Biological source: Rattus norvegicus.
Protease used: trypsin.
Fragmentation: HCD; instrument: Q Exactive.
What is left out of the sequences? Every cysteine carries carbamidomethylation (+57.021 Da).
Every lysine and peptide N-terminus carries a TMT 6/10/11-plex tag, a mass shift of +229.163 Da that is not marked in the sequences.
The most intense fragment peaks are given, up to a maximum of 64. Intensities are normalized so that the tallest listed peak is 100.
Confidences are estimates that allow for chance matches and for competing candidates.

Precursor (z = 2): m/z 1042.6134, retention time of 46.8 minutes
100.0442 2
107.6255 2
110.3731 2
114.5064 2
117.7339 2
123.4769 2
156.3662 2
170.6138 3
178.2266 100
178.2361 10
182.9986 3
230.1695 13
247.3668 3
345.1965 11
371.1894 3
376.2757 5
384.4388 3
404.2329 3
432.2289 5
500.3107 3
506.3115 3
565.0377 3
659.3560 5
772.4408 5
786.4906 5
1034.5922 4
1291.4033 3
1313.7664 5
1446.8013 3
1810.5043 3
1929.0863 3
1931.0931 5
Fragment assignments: 376.28 -> y1 | 786.49 -> y5 | 500.31 -> y7^2 | 345.20 -> b1 | 432.23 -> b2 | 659.36 -> b4 | 772.44 -> b5 | 404.23 -> a2 | 230.17 -> tag ion
Candidate sequences:
- DSINILAEGRPALEK - 99%
Mods: only the fixed ones; Precursor mass error: +3.8 ppm; Explained intensity: 25%; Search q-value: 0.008; Source protein: Phosphoribosylformylglycinamidine synthase (Pfas, D4AB17); Protein's organism: Rattus norvegicus; Measured neutral mass: 2083.212 Da; Order not fixed by the main ion series: I3-N4, L6-E8, G9-R10, P11-E14